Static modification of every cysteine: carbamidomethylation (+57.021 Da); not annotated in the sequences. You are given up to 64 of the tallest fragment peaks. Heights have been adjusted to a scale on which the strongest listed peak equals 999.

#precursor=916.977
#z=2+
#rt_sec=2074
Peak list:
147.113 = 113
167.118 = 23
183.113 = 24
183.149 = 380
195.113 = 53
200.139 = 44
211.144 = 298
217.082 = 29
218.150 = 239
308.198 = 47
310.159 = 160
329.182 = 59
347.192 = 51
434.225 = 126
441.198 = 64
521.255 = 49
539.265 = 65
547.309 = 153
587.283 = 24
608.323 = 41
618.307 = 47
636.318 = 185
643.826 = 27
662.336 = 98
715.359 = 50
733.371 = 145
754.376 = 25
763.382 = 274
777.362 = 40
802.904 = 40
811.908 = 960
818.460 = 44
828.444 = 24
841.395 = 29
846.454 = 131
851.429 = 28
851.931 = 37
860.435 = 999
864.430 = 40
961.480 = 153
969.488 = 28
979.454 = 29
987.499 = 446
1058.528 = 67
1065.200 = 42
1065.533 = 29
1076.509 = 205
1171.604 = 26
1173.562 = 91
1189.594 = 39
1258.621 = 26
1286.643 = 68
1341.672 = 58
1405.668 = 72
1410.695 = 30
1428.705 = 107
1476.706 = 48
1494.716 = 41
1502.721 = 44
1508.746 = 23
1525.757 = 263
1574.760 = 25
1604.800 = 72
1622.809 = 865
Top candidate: IPPPSK(+226.08)PLDDLSEAK, probable, 90%
Mods: biotinylation on K6; Chemical formula: C82H133N19O26S; Calculated mass: 1831.9390 Da; Backbone bonds with an ion: 13 of 14; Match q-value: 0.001; Order not shown by the fragments: P7-L8
Assigned peaks: 147.113 -> y1, 167.118 -> int(PP-28), 183.149 -> a2, 195.113 -> int(PP), 200.139 -> y2-18, 211.144 -> b2, 217.082 -> int(SE), 218.150 -> y2, 308.198 -> b3, 329.182 -> y3-18, 347.192 -> y3, 434.225 -> y4, 441.198 -> int(PLDD), 521.255 -> int(PSK(+226.08)-18), 539.265 -> int(PSK(+226.08)), 547.309 -> y5, 636.318 -> int(PPSK(+226.08)), 643.826 -> b10^2, 662.336 -> y6, 733.371 -> int(PPPSK(+226.08)), 754.376 -> y12-18^2, 763.382 -> y12^2, 777.362 -> y7, 802.904 -> y13-18^2, 811.908 -> y13^2, 818.460 -> a6, 828.444 -> b6-18, 846.454 -> b6, 851.429 -> y14-18^2, 851.931 -> y14-18^2 isotope, 860.435 -> y14^2, 864.430 -> int(PSK(+226.08)PLD), 969.488 -> y9-18, 987.499 -> y9, 1286.643 -> b10, 1341.672 -> y10, 1410.695 -> y11-18, 1428.705 -> y11, 1525.757 -> y12, 1604.800 -> y13-18, 1622.809 -> y13

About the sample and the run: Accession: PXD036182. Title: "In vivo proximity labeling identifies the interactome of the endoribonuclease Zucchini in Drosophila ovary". Sampled organism(s): Drosophila melanogaster. Sample conditions: material: ovary; genotype: transgenic Zucchini-TurboID; treatment: bait: Zucchini-TurboID; extract: streptavidin-enriched biotinylated peptides. Proteins were subjected to digestion with trypsin. Instrument and fragmentation method: Orbitrap Eclipse, HCD.